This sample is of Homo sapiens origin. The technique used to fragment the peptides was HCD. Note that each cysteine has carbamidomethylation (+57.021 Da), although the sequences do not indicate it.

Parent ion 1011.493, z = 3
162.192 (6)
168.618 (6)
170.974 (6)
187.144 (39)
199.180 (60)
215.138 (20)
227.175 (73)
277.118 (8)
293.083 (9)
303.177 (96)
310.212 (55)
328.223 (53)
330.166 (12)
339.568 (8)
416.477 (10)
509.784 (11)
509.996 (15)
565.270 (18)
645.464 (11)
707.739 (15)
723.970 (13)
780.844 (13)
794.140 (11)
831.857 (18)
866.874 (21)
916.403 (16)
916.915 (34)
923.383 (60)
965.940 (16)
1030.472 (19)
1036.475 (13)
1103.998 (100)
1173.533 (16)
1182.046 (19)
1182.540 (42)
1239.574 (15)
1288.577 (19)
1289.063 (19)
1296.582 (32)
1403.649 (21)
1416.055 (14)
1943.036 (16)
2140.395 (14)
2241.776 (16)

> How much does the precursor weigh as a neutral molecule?
Using (m/z − 1.00728) × 3, the mass is 3031.457 Da.

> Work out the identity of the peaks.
{"303.177": "y2", "565.270": "y4", "923.383": "y8", "1036.475": "y9", "1173.533": "y10", "780.844": "y14^2+", "866.874": "y16^2+", "916.403": "y17^2+", "965.940": "y18^2+", "1030.472": "y19^2+", "1103.998": "y20^2+", "1182.046": "y22^2+", "1296.582": "y24^2+", "1403.649": "y26^2+", "227.175": "b2", "328.223": "b3", "310.212": "b3-H2O", "199.180": "a2", "187.144": "internal LT-CO", "215.138": "internal LT", "277.118": "internal FE", "330.166": "internal TID", "1182.540": "y22^2+ isotope"}

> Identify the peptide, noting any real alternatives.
{"LLTIDNGVFEVVATNGDTHLGGEDFDQR": 0.99}

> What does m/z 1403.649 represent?
The peak at m/z 1403.649 is y26^2+: the last 26 residues (TIDNGVFEVVATNGDTHLGGEDFDQR), charge 2+.

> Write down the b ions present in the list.
b2 and b3.

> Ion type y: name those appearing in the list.
y2, y4, y8, y9, y10, y14, y16, y17, y18, y19, y20, y22, y24 and y26.